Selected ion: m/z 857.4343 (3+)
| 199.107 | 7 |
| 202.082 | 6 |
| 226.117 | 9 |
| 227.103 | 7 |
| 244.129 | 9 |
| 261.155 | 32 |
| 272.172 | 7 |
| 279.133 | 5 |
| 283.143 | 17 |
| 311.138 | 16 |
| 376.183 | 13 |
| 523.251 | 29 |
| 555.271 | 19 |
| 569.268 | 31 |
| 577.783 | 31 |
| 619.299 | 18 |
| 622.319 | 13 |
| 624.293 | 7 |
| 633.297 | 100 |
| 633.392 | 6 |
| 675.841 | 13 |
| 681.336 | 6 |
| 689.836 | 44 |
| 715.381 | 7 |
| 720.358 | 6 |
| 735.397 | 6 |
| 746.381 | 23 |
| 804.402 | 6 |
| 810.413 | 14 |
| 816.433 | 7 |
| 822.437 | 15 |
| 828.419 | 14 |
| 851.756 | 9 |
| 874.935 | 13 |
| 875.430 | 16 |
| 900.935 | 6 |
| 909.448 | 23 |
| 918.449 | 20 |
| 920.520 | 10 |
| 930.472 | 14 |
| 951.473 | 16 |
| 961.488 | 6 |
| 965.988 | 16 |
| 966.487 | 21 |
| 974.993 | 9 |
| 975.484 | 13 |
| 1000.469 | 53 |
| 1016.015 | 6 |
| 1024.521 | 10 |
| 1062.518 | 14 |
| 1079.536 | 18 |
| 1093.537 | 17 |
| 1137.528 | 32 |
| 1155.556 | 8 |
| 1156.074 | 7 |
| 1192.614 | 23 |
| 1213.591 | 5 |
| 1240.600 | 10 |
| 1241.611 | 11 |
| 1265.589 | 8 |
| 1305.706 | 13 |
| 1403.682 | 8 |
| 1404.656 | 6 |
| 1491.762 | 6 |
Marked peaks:
633.297: b11^2+
1000.469: b9
689.836: b12^2+
1137.528: b10
261.155: y2
569.268: b10^2+
523.251: y4
909.448: b16-18^2+
1192.614: y10
746.381: b13^2+
966.487: b17-17^2+
918.449: b16^2+
1079.536: y9
875.430: b15^2+ iso1
951.473: y8
965.988: b17-18^2+
822.437: y7
810.413: b14^2+
1062.518: y9-17
828.419: b7
1305.706: y11
622.319: y5
376.183: y3
874.935: b15^2+
1024.521: b18^2+
244.129: y2-17
974.993: b17^2+
851.756: prec-17^3+
1155.556: b20^2+
1265.589: b11
624.293: b11-18^2+
1491.762: b13
1016.015: b18-17^2+
202.082: b2
735.397: y6
Proposed peptides:
- SNIDRLEGDHQLLQESLVFDNK (prob. 99%)
Formula: C110H176N32O39 | Monoisotopic mass: 2569.2772 Da | Mass error: +1.5 ppm | Share of listed intensity explained: 70% | Backbone bonds with an ion: 14 of 21 | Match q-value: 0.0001 | From protein: Alpha-actinin-3 (Actn3, O88990) | Species: Mus musculus | Neutral mass: 2569.281 Da

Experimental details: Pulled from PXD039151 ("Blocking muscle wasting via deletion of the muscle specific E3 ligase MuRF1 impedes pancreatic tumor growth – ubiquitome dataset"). The sample material stems from Mus musculus. Conditions of this sample: material: tibialis anterior muscle (pooled); extract: diGly (K-ε-GG) ubiquitin remnant peptide enrichment. The protein sample was treated with trypsin for digestion. The measurements used Orbitrap Fusion Lumos as the mass spectrometer and HCD for fragmentation.